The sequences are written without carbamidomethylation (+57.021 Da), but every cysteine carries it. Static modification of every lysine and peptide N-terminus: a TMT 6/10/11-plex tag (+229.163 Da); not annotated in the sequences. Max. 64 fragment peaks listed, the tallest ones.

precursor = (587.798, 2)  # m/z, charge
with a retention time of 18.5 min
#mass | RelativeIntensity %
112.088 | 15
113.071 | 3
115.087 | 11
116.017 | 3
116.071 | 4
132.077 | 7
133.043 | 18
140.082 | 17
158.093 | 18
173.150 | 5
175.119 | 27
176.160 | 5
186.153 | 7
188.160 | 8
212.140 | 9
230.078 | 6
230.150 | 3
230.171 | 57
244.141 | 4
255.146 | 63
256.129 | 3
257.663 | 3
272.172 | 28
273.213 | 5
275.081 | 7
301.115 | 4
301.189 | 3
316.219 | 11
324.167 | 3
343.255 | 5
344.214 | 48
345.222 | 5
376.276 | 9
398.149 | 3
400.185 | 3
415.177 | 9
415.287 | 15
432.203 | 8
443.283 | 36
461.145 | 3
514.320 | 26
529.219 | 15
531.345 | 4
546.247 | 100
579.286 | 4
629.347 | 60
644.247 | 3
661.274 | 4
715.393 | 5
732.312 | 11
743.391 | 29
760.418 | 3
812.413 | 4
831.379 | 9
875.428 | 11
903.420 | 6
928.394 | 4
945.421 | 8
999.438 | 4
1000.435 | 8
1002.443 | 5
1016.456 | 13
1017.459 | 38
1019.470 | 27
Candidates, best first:
1) NVADNCPR	secure
Modifications: only the fixed ones | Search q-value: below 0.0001 | Observed mass: 1173.581 Da | Stretches of unproven order: none
Annotated peaks: 175.12: y1 +R, 272.17: y2 +P, 432.20: y3 +C, 546.25: y4 +N, 661.27: y5 +D, 732.31: y6 +A, 831.38: y7 +V, 344.21: b1 +N, 443.28: b2 +V, 514.32: b3 +A, 629.35: b4 +D, 743.39: b5 +N, 903.42: b6 +C, 158.09: y1-NH3, 255.15: y2-NH3, 415.18: y3-NH3, 529.22: y4-NH3, 644.25: y5-NH3, 316.22: a1, 415.29: a2, 715.39: a5, 875.43: a6, 579.29: precursor-NH3^2+, 230.08: internal DN, 275.08: internal NC, 301.12: internal ADN, 400.19: internal VADN, 461.15: internal ADNC, 112.09: imm. R-NH3, 133.04: imm. C(cam), 230.17: whole tag

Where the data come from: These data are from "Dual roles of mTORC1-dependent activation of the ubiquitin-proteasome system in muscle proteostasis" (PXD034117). The biological source of the sample is Mus musculus. Sample conditions: material: skeletal muscle. Enzymatic digestion was performed using trypsin. MS used: Q Exactive HF.